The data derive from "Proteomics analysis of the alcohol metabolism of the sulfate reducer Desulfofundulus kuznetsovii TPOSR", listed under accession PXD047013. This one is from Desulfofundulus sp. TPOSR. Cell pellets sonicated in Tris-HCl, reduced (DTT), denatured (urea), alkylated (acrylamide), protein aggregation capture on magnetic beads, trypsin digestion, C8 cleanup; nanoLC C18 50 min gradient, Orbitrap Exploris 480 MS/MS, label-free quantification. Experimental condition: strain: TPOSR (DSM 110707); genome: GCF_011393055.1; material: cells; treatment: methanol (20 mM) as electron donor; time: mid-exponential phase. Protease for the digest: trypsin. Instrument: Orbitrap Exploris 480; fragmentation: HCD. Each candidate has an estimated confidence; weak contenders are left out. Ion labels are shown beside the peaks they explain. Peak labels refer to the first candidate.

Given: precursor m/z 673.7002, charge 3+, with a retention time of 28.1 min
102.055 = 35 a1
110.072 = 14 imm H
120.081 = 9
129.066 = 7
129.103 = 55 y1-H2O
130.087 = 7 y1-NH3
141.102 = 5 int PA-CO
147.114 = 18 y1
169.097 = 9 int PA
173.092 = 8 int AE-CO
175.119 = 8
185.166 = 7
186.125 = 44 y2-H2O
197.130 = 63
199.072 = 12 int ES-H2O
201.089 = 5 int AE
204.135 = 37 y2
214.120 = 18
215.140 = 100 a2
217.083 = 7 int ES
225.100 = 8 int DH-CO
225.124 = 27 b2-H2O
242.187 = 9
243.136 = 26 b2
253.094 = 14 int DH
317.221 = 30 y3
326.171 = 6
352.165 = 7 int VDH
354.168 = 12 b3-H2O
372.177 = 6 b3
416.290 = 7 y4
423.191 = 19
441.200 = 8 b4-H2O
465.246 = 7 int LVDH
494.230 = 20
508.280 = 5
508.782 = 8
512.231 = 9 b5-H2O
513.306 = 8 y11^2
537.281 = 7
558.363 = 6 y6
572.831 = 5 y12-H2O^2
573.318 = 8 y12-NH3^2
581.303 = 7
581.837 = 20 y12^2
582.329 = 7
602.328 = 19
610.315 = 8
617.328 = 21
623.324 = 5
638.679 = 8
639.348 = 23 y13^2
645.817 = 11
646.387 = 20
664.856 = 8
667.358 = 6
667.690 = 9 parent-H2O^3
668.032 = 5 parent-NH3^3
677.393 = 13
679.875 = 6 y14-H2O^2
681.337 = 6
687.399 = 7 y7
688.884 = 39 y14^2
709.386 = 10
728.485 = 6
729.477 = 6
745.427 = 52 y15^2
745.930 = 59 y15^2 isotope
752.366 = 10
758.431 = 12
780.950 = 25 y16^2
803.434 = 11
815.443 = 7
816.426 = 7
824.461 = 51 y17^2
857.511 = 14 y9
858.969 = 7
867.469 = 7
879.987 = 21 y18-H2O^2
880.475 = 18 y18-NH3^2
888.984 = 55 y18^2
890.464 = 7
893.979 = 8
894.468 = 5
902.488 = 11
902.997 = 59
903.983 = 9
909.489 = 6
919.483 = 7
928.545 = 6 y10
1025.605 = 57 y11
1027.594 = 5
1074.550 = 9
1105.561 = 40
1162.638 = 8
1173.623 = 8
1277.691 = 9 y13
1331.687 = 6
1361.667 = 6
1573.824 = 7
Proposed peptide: EIESALVDHPAVAEAAVIGK [99%]
PTMs: none | Elemental formula: C89H147N23O30 | Precursor error: +5.1 ppm | Explained intensity: 63% | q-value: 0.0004 | Protein match: Acetyl-coenzyme A synthetase (acsA, A0A1M6ANU2) | Protein positions: 534-553 | Observed mass: 2018.079 Da | Cleavage: one end was not made by the enzyme